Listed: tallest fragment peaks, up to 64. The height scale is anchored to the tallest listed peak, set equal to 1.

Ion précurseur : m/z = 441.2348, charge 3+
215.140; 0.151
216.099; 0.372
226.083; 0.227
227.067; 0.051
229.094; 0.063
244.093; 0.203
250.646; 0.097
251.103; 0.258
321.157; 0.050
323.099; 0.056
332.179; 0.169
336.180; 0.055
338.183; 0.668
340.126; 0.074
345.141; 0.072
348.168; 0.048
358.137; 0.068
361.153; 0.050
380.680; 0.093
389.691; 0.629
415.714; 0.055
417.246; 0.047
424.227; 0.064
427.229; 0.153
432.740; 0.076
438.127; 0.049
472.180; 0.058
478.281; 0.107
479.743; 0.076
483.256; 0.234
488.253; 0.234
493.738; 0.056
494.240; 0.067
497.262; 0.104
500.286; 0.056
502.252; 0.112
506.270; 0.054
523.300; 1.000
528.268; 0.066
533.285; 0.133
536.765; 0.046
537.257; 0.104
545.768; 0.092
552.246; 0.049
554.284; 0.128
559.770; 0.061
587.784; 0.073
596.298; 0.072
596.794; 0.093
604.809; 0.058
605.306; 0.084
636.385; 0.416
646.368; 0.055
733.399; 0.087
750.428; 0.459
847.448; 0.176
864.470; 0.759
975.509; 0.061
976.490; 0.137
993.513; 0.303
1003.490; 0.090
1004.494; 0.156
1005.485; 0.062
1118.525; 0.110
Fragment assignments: 338.183 y2 +YR, 523.300 y3 +K(cam), 636.385 y4 +I, 750.428 y5 +N, 864.470 y6 +N, 432.740 y6++, 993.513 y7 +E, 497.262 y7++, 554.284 y8++ +N, 604.809 y9++ +T, 215.140 b2 +LT, 321.157 y2-NH3, 506.270 y3-NH3, 733.399 y5-NH3, 847.448 y6-NH3, 424.227 y6-NH3++, 975.509 y7-H2O, 976.490 y7-NH3, 488.253 y7-H2O++, 545.768 y8-NH3++, 596.298 y9-NH3++, 216.099 internal-TN, 226.083 internal-NE-H2O, 229.094 internal-NN, 244.093 internal-NE, 340.126 internal-NEN-H2O, 345.141 internal-TNE, 358.137 internal-NEN, 472.180 internal-NENN, 605.306 y9++ isotope
Candidate: LTNENNIK(cam)YR
Match probability: 90%
Not ruled out: n/a
Mods: carbamidomethylation on K8
Chemical formula: C56H92N18O19
Calculated mass: 1320.6786 Da
Matched intensity: 64%
Cleavages seen: 8 of 9
Protein: Basic juvenile hormone-suppressible protein 1 (LOC113509921, A0A6J1WF64)
Residues: 329-338
Organism: Galleria mellonella
Residues the ladder does not order: Y9-R10

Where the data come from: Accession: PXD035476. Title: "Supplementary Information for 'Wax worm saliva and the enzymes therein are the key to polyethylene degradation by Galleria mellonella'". Origin (species): Galleria mellonella. Conditions of this sample: material: saliva; time: larva; medium: beeswax. The peptides come from proteins digested with trypsin. Note that the instrument was Q Exactive HF.